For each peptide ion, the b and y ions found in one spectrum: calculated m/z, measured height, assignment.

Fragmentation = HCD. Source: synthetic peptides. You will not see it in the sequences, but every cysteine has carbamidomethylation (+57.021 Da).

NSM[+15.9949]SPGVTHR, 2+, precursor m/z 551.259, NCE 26
175.119, 17 "y1"
202.082, 13 "b2"
312.178, 7 "y2"
333.688, 6 "y6^2"
349.118, 25 "b3"
377.204, 4 "y7^2"
413.226, 27 "y3"
436.150, 25 "b4"
450.721, 32 "y8^2"
494.237, 35 "y9^2"
512.294, 2 "y4"
569.315, 7 "y5"
666.368, 100 "y6"
689.292, 6 "b7"
753.400, 61 "y7"
790.340, 3 "b8"
900.436, 21 "y8"
927.399, 4 "b9"

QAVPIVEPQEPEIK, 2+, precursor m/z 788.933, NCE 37
147.113, 7 "y1"
200.103, 94 "b2"
260.197, 26 "y2"
299.171, 89 "b3"
389.239, 3 "y3"
396.224, 2 "b4"
420.727, 3 "y7^2"
486.292, 100 "y4"
509.308, 1 "b5"
615.335, 13 "y5"
639.851, 2 "y11^2"
743.393, 3 "y6"
840.446, 88 "y7"
969.489, 15 "y8"
1068.557, 20 "y9"
1181.641, 4 "y10"
1278.694, 27 "y11"

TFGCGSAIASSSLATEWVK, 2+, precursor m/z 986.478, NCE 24
147.113, 7 "y1"
246.181, 7 "y2"
249.123, 8 "b2"
306.145, 6 "b3"
432.261, 10 "y3"
466.175, 10 "b4"
561.303, 9 "y4"
610.229, 7 "b6"
662.351, 12 "y5"
681.266, 15 "b7"
733.388, 15 "y6"
753.894, 3 "y15^2"
794.350, 23 "b8"
833.909, 4 "y16^2"
846.472, 6 "y7"
862.420, 17 "y17^2"
865.387, 9 "b9"
933.504, 11 "y8"
935.954, 4 "y18^2"
952.419, 5 "b10"
1020.536, 19 "y9"
1039.451, 3 "b11"
1107.568, 56 "y10"
1178.605, 100 "y11"
1291.689, 55 "y12"
1310.604, 2 "b14"
1362.726, 20 "y13"
1449.758, 6 "y14"
1506.780, 15 "y15"
1723.832, 4 "y17"

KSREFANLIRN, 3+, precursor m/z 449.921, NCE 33
133.061, 20 "y1"
201.627, 2 "y3^2"
251.143, 4 "b4^2"
258.169, 6 "y4^2"
289.162, 32 "y2"
324.677, 9 "b5^2"
360.195, 22 "b6^2"
372.235, 2 "b3"
402.246, 90 "y3"
417.217, 11 "b7^2"
473.759, 6 "b8^2"
501.278, 4 "b4"
515.330, 58 "y4"
566.815, 7 "y9^2"
610.331, 100 "y10^2"
629.373, 39 "y5"
648.346, 5 "b5"
700.410, 9 "y6"
719.383, 11 "b6"
833.426, 8 "b7"
847.478, 2 "y7"
946.510, 1 "b8"
976.521, 2 "y8"

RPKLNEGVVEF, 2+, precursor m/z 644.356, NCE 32
166.086, 38 "y1"
254.161, 17 "b2"
295.129, 10 "y2"
369.716, 5 "b6^2"
398.227, 19 "b7^2"
447.761, 53 "b8^2"
495.340, 5 "b4"
497.296, 11 "b9^2"
561.817, 15 "b10^2"
609.383, 9 "b5"
738.426, 15 "b6"
795.447, 23 "b7"
894.516, 100 "b8"
993.584, 72 "b9"
1122.627, 21 "b10"

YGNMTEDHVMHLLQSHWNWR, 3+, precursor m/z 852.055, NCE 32
175.119, 28 "y1"
221.092, 36 "b2"
335.135, 100 "b3"
361.198, 14 "y2"
399.693, 16 "y5^2"
475.241, 27 "y3"
563.781, 12 "y8^2"
620.323, 18 "y9^2"
658.263, 35 "b11^2"
661.320, 54 "y4"
688.852, 12 "y10^2"
714.805, 16 "b12^2"
754.372, 27 "y11^2"
771.347, 8 "b13^2"
798.379, 64 "y5"
803.907, 19 "y12^2"
872.436, 53 "y13^2"
885.411, 87 "y6"
929.950, 37 "y14^2"
948.352, 8 "b8"
994.471, 34 "y15^2"
1013.470, 94 "y7"
1044.995, 64 "y16^2"
1110.515, 26 "y17^2"
1126.554, 82 "y8"
1167.536, 14 "y18^2"
1178.460, 17 "b10"
1196.047, 32 "y19^2"
1239.638, 45 "y9"
1315.519, 12 "b11"
1376.697, 31 "y10"
1507.738, 37 "y11"
1541.688, 11 "b13"

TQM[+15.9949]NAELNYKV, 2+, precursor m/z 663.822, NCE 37
118.086, 3 "y1"
230.114, 100 "b2"
246.181, 90 "y2"
377.149, 12 "b3"
409.245, 30 "y3"
491.192, 9 "b4"
523.287, 32 "y4"
562.229, 11 "b5"
636.372, 29 "y5"
691.272, 7 "b6"
765.414, 15 "y6"
836.451, 12 "y7"
950.494, 18 "y8"
1097.530, 10 "y9"

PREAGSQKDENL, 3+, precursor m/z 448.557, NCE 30
132.102, 50 "y1"
192.106, 4 "b3^2"
227.624, 8 "b4^2"
246.145, 4 "y2"
254.161, 16 "b2"
256.135, 10 "b5^2"
299.651, 9 "b6^2"
363.680, 8 "b7^2"
375.187, 3 "y3"
383.204, 10 "b3"
427.728, 14 "b8^2"
454.241, 21 "b4"
485.241, 80 "b9^2"
511.262, 44 "b5"
545.754, 2 "y10^2"
549.762, 88 "b10^2"
606.784, 100 "b11^2"
618.309, 12 "y5"
726.353, 54 "b7"
746.368, 2 "y6"
854.448, 9 "b8"
969.475, 2 "b9"

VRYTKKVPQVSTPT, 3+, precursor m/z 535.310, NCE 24
120.066, 2 "y1"
217.118, 72 "y2"
318.166, 3 "y3"
388.742, 2 "b6^2"
438.277, 7 "b7^2"
550.832, 2 "b9^2"
600.367, 7 "b10^2"
643.883, 8 "b11^2"
694.406, 100 "b12^2"
742.933, 1 "b13^2"
875.546, 1 "b7"

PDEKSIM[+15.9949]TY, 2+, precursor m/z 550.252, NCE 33
182.081, 100 "y1"
213.087, 53 "b2"
283.129, 76 "y2"
342.130, 30 "b3"
409.192, 9 "b7^2"
430.164, 14 "y3"
459.715, 10 "b8^2"
470.225, 34 "b4"
557.257, 20 "b5"
670.341, 20 "b6"
758.375, 11 "y6"
817.376, 27 "b7"
887.418, 14 "y7"
918.424, 12 "b8"
1002.445, 48 "y8"

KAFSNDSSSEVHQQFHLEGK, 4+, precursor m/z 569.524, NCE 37
147.113, 29 "y1"
200.139, 26 "b2"
204.134, 100 "y2"
333.177, 57 "y3"
347.208, 41 "b3"
375.193, 9 "y9^3"
434.240, 28 "b4"
446.261, 67 "y4"
480.241, 12 "y12^3"
548.283, 33 "b5"
562.286, 100 "y9^2"
583.320, 50 "y5"
611.820, 40 "y10^2"
663.310, 88 "b6"
676.341, 10 "y11^2"
709.321, 7 "b13^2"
719.857, 38 "y12^2"
730.388, 34 "y6"
750.342, 10 "b7"
763.373, 40 "y13^2"
858.447, 22 "y7"
864.403, 7 "y15^2"
921.424, 9 "y16^2"
986.505, 31 "y8"
1123.564, 41 "y9"

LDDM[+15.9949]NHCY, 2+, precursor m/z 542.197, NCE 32
182.081, 17 "y1"
229.118, 40 "b2"
342.112, 25 "y2"
344.145, 13 "b3"
428.142, 4 "y6^2"
451.660, 2 "b7^2"
479.171, 33 "y3"
491.181, 3 "b4"
593.214, 18 "y4"
740.249, 19 "y5"
742.282, 5 "b6"
855.276, 64 "y6"
970.303, 100 "y7"